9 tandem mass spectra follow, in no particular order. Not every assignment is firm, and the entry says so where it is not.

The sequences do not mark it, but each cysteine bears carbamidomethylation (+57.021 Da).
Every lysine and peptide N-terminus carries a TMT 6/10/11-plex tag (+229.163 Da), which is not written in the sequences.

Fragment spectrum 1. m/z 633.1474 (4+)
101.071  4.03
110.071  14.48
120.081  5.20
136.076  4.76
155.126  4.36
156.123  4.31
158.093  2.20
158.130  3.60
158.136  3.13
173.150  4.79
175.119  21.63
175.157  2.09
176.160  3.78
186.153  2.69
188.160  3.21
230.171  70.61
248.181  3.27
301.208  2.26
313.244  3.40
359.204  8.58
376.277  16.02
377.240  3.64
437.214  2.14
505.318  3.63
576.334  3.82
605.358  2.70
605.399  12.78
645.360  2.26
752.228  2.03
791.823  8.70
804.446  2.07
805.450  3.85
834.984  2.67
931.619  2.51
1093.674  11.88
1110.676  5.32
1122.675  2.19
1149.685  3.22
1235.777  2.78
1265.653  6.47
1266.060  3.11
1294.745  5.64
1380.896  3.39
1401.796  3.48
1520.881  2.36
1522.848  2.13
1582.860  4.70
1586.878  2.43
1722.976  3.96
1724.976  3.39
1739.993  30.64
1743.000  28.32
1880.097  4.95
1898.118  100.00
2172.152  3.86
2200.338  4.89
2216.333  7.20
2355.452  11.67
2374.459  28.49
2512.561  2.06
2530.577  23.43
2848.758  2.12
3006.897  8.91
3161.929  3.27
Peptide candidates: unassigned

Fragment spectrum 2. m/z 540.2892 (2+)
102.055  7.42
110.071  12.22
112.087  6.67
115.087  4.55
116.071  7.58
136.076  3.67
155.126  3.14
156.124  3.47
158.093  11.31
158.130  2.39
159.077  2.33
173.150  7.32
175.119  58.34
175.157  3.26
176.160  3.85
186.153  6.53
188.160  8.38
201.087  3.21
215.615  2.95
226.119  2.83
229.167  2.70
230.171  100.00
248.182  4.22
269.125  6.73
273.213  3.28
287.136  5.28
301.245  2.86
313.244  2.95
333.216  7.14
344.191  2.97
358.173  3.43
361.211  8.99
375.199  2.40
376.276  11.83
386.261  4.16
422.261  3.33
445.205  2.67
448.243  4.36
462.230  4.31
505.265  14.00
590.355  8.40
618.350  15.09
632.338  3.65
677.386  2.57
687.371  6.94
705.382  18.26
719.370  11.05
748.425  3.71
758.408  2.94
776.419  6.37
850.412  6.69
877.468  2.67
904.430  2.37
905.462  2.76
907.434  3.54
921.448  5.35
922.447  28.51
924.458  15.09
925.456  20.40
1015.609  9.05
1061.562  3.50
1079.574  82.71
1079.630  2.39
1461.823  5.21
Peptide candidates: {"MSGLSAER": 0.90}
Modifications: only the fixed ones
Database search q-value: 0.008
Residues the ladder does not order: none
Peak annotations: 102.055 [E immonium], 112.087 [R-NH3 immonium], 158.093 [y1-NH3], 175.119 [y1], 230.171 [intact tag], 287.136 [y2-NH3], 333.216 [a1], 358.173 [y3-NH3], 361.211 [b1], 375.199 [y3], 445.205 [y4-NH3], 448.243 [b2], 462.230 [y4], 505.265 [b3], 590.355 [a4], 618.350 [b4], 632.338 [y6], 677.386 [a5], 687.371 [b5-H2O], 705.382 [b5], 719.370 [y7], 748.425 [a6], 758.408 [b6-H2O], 776.419 [b6], 877.468 [a7], 905.462 [b7], 1079.574 [p]

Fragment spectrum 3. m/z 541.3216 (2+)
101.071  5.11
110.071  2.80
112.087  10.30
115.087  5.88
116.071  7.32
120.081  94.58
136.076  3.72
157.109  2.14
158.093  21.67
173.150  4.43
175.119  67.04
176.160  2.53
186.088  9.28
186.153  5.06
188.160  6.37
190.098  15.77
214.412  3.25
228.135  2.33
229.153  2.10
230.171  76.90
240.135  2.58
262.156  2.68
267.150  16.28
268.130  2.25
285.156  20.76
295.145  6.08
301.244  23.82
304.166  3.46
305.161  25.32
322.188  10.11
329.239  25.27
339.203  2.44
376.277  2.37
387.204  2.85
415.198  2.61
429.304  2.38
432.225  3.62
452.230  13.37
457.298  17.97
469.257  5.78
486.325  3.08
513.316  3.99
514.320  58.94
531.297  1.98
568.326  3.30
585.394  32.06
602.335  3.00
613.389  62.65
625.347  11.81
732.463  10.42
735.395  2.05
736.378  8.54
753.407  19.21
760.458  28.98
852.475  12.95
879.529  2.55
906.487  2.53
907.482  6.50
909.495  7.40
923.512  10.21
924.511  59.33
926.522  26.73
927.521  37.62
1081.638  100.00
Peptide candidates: {"VQGVFFR": 0.90}
Modifications: only the fixed ones
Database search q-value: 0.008
Residues the ladder does not order: none
Peak annotations: 101.071 [Q immonium], 112.087 [R-NH3 immonium], 120.081 [F immonium], 157.109 [y1-H2O], 158.093 [y1-NH3], 175.119 [y1], 186.088 [QG internal], 230.171 [intact tag], 267.150 [FF-CO internal], 285.156 [QGV internal], 295.145 [FF internal], 301.244 [a1], 304.166 [GVF internal], 305.161 [y2-NH3], 322.188 [y2], 329.239 [b1], 429.304 [a2], 432.225 [QGVF internal], 452.230 [y3-NH3], 457.298 [b2], 469.257 [y3], 486.325 [a3], 514.320 [b3], 568.326 [y4], 585.394 [a4], 613.389 [b4], 625.347 [y5], 732.463 [a5], 736.378 [y6-NH3], 753.407 [y6], 760.458 [b5], 1081.638 [p]

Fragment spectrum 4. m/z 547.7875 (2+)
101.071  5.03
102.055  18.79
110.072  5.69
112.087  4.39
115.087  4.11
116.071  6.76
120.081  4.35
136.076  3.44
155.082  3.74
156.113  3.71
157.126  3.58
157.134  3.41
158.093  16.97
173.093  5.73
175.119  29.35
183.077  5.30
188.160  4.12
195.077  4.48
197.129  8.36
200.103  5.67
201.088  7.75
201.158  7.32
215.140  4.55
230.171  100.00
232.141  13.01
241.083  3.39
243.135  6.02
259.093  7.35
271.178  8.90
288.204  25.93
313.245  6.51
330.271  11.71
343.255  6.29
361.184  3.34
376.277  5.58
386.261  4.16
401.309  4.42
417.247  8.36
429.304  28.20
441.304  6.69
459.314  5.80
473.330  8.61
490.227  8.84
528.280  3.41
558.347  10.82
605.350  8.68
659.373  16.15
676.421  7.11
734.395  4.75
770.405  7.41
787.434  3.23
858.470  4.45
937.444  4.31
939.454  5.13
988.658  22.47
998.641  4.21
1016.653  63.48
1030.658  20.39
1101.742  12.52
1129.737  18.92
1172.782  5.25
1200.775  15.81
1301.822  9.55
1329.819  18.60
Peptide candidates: {"LFDEEGR": 0.60, "none of these": 0.40}
Peak annotations: 102.055 [E immonium], 112.087 [R-NH3 immonium], 120.081 [F immonium], 158.093 [y1-NH3], 175.119 [y1], 230.171 [intact tag], 232.141 [y2], 343.255 [b1], 361.184 [y3], 490.227 [y4], 605.350 [b3], 734.395 [b4]

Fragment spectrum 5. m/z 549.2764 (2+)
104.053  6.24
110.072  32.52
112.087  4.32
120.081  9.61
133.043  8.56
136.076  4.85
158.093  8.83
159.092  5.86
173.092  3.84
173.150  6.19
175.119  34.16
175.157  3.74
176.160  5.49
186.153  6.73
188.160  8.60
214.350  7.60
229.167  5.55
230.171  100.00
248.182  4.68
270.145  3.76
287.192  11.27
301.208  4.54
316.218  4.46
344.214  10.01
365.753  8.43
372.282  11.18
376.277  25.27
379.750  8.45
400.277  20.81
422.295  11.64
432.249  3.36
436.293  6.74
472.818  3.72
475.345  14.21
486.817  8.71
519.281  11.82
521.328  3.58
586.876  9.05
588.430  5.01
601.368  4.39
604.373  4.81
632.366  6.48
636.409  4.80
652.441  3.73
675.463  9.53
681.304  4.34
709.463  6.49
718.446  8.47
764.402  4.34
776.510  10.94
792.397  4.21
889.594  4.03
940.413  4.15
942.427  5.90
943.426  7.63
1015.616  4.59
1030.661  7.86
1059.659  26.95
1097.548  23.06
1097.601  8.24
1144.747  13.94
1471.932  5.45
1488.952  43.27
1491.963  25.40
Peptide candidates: {"MASLCMR": 0.75, "none of these": 0.25}
Peak annotations: 104.053 [M immonium], 112.087 [R-NH3 immonium], 133.043 [C(cam) immonium], 158.093 [y1-NH3], 175.119 [y1], 230.171 [intact tag], 432.249 [b2], 519.281 [b3], 604.373 [a4], 632.366 [b4], 764.402 [a5], 792.397 [b5], 1097.548 [p]

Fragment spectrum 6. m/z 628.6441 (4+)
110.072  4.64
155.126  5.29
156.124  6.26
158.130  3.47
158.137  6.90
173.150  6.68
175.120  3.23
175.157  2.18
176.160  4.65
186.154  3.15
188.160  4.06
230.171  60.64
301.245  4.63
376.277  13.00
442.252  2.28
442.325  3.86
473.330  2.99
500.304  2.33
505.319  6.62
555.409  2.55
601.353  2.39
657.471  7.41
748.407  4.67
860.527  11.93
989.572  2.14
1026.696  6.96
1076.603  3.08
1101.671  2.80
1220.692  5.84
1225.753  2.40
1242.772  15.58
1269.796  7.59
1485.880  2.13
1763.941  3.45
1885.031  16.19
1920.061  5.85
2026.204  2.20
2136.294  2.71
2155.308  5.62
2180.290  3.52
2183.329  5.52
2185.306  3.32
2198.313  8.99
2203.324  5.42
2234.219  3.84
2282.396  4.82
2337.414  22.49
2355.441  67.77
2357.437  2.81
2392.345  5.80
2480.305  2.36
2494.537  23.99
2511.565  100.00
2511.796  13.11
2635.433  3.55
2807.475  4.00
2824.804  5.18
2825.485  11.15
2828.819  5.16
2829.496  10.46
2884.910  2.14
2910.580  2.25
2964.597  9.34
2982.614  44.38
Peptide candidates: not identified

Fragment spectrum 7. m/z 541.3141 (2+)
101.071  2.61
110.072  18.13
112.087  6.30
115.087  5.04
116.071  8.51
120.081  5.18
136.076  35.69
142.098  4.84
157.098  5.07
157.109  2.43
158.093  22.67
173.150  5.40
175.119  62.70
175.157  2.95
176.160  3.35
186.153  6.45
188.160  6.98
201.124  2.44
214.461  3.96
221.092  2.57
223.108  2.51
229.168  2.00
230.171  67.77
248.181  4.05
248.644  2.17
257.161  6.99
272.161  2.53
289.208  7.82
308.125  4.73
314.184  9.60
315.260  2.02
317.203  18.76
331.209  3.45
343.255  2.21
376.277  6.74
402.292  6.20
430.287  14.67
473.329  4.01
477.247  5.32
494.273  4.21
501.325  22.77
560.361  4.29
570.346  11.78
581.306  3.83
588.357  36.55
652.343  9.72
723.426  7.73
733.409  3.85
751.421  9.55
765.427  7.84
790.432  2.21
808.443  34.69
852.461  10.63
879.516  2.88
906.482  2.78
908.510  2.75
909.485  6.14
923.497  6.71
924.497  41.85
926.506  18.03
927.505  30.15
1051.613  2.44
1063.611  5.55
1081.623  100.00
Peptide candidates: {"SLASYGVR": 0.95}
Modifications: only the fixed ones
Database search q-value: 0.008
Residues the ladder does not order: none
Peak annotations: 112.087 [R-NH3 immonium], 136.076 [Y immonium], 157.098 [GV internal], 157.109 [y1-H2O], 158.093 [y1-NH3], 175.119 [y1], 221.092 [YG internal], 230.171 [intact tag], 257.161 [y2-NH3], 272.161 [LAS internal], 289.208 [a1], 308.125 [SYG internal], 314.184 [y3-NH3], 317.203 [b1], 331.209 [y3], 402.292 [a2], 430.287 [b2], 473.329 [a3], 477.247 [y4-NH3], 494.273 [y4], 501.325 [b3], 560.361 [a4], 570.346 [b4-H2O], 581.306 [y5], 588.357 [b4], 652.343 [y6], 723.426 [a5], 733.409 [b5-H2O], 751.421 [b5], 765.427 [y7], 790.432 [b6-H2O], 808.443 [b6], 1081.623 [p]

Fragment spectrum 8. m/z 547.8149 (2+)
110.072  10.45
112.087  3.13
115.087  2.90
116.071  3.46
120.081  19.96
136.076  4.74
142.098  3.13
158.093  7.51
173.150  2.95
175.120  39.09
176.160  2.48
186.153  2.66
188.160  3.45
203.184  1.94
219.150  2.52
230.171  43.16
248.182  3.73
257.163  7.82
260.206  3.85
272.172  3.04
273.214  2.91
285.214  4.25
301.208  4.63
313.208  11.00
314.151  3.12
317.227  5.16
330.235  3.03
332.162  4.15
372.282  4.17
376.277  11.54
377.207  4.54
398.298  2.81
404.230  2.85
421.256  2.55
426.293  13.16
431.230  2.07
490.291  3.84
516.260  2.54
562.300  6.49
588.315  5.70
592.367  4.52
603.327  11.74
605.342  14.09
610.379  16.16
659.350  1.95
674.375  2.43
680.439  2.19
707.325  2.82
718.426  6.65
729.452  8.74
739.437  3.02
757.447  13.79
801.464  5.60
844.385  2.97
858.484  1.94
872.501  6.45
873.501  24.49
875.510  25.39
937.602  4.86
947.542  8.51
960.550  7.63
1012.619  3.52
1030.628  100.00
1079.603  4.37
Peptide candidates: {"M[Oxidation]LPSFVR": 0.40, "none of these": 0.60}
Peak annotations: 112.087 [R-NH3 immonium], 120.081 [F immonium], 158.093 [y1-NH3], 175.120 [y1], 230.171 [intact tag], 257.163 [y2-NH3], 314.151 [PSF-H2O internal], 332.162 [PSF internal], 377.207 [b1], 404.230 [y3-NH3], 421.256 [y3], 426.293 [b2-CH4SO], 431.230 [PSFV internal], 490.291 [b2], 588.315 [y5-NH3], 605.342 [y5], 610.379 [b4-CH4SO], 674.375 [b4], 718.426 [y6], 757.447 [b5-CH4SO]

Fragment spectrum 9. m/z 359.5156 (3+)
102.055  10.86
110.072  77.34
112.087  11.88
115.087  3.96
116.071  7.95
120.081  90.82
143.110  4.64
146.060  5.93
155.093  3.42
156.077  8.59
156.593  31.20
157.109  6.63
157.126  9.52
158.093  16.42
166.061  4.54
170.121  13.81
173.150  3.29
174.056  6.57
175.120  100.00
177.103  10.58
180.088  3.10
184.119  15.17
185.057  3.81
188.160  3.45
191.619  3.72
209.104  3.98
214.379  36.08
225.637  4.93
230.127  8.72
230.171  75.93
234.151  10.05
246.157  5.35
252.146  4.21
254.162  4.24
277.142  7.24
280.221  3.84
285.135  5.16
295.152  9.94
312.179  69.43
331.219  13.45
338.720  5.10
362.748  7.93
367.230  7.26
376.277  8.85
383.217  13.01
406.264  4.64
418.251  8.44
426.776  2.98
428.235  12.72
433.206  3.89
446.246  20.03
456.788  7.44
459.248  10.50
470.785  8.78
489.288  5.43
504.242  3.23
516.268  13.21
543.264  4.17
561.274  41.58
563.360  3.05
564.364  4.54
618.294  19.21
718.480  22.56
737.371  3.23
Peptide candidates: {"ESDGFHR": 0.60, "none of these": 0.40}
Peak annotations: 102.055 [E immonium], 110.072 [H immonium], 112.087 [R-NH3 immonium], 120.081 [F immonium], 156.593 [y2^2], 157.109 [y1-H2O], 158.093 [y1-NH3], 175.120 [y1], 230.127 [y3^2], 230.171 [intact tag], 285.135 [FH internal], 295.152 [y2-NH3], 312.179 [y2], 331.219 [a1], 418.251 [a2], 428.235 [b2-H2O], 446.246 [b2], 459.248 [y3], 516.268 [y4], 543.264 [b3-H2O], 561.274 [b3], 618.294 [b4]

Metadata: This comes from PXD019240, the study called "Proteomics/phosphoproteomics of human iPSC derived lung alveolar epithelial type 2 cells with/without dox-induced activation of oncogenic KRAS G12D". Taxonomy: Homo sapiens. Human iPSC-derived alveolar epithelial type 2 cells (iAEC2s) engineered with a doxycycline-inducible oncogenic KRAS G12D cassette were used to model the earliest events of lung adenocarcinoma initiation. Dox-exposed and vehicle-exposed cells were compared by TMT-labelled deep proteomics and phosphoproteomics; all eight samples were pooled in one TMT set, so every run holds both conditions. The sample was digested using trypsin. Measurements were performed with Q Exactive HF-X as the instrument. Fragment peaks have been charge-reduced to 1+ wherever their charge could be determined.